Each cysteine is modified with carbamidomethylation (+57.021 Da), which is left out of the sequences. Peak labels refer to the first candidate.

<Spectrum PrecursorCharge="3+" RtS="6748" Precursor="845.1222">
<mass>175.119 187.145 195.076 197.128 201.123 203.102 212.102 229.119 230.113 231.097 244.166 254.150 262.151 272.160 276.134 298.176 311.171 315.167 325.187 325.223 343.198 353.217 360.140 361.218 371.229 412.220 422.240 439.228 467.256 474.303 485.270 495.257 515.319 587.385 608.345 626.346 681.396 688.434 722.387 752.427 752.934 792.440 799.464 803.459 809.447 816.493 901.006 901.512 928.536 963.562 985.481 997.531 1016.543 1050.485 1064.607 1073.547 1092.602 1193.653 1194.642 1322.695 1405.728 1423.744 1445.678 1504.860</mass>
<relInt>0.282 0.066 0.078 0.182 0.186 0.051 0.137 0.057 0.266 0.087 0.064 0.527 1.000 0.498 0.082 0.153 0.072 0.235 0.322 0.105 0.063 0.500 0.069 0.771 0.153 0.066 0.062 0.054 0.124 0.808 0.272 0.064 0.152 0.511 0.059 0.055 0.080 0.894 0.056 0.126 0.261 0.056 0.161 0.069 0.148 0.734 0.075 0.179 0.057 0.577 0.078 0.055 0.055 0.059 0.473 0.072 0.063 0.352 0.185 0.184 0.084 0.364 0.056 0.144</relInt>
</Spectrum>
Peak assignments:
| m/z | ion |
|---|---|
| 175.119 | y1 |
| 197.128 | internal PV |
| 201.123 | internal TV |
| 203.102 | internal TE-CO |
| 212.102 | internal NP |
| 230.113 | internal QT |
| 231.097 | internal TE |
| 244.166 | a3 |
| 254.150 | b3-H2O |
| 262.151 | y2 |
| 272.160 | b3 |
| 276.134 | internal FQ |
| 311.171 | internal VNP |
| 315.167 | internal TVN |
| 325.187 | internal PVQ |
| 343.198 | internal QTL |
| 353.217 | b4-H2O |
| 360.140 | internal TEE |
| 361.218 | y3 |
| 371.229 | b4 |
| 412.220 | internal TVNP |
| 439.228 | internal NPVQ |
| 467.256 | b5-H2O |
| 474.303 | y4 |
| 485.270 | b5 |
| 587.385 | y5 |
| 626.346 | internal PVQSTI |
| 681.396 | b7 |
| 688.434 | y6 |
| 799.464 | y7-NH3 |
| 809.447 | b8 |
| 816.493 | y7 |
| 963.562 | y8 |
| 997.531 | b10 |
| 1064.607 | y9 |
| 1073.547 | y19-NH3++ |
| 1092.602 | b11-H2O |
| 1193.653 | y10 |
| 1194.642 | b12-NH3 |
| 1322.695 | y11 |
| 1405.728 | y12-H2O |
| 1423.744 | y12 |
Proposed peptide: GITVNPVQSTITEETFQTLLVSR (confidence 99%)
PTMs: none
Formula: C111H185N29O38
Calculated mass: 2532.3435 Da
Error: +0.5 ppm
Intensity explained: 85%
Bond coverage: 18 of 22
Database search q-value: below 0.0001
Measured neutral mass: 2532.345 Da
Residues whose order the peaks leave open: G1-T3, P6-V7, S9-T10

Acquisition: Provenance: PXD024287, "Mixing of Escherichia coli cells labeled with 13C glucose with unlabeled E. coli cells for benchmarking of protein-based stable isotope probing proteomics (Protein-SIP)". Species sampled: Escherichia coli. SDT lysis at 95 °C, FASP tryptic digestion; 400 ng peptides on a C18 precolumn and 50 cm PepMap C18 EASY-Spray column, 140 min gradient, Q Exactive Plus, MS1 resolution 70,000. The sample: strain: K-12; material: cell pellet; medium: M9 minimal medium with glucose. Proteins were subjected to digestion with trypsin. Run on Q Exactive Plus, fragmented with HCD.